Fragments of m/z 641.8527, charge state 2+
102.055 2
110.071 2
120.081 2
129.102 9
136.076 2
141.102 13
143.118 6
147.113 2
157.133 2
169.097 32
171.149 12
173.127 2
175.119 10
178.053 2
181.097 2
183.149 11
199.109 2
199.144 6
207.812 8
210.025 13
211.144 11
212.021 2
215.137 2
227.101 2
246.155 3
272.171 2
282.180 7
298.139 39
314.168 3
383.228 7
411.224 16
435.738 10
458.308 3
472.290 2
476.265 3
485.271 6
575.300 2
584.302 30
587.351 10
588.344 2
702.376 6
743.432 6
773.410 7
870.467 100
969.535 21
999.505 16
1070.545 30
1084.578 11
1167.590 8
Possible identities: {"VVDPETGLTVPR": "99%"}
Elemental formula: C56H95N15O19; Mass error: -1.6 ppm; Share of listed intensity explained: 19%; Backbone bonds with an ion: 7 of 11; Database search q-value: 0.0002; Source protein: AMP-binding domain protein (RAM_43600, A0A9R0P6D5); Residues: 371-382
Peak identities: 102.055 [immonium E]; 171.149 [a2]; 175.119 [y1]; 199.144 [b2]; 272.171 [y2]; 314.168 [b3]; 383.228 [a4]; 411.224 [b4]; 472.290 [y4]; 476.265 [y9-H2O 2+]; 485.271 [y9 2+]; 743.432 [y7]; 969.535 [y9]
Further peaks fit a co-eluting peptide: IPAEPADELVAR, 2+, precursor 640.85. Ions: 211.144 [b2]; 246.155 [y2]; 282.180 [b3]; 458.308 [y4]; 587.351 [y5]; 702.376 [y6]; 773.410 [y7]; 870.467 [y8]; 999.505 [y9]; 1070.545 [y10]

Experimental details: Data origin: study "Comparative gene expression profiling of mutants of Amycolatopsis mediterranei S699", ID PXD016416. Source species: Amycolatopsis mediterranei S699. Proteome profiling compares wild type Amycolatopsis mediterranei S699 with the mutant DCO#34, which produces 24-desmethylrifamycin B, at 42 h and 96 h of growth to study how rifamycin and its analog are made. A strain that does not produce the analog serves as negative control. The sample: material: cells. Proteolysis: trypsin. Spectrometer: Q Exactive.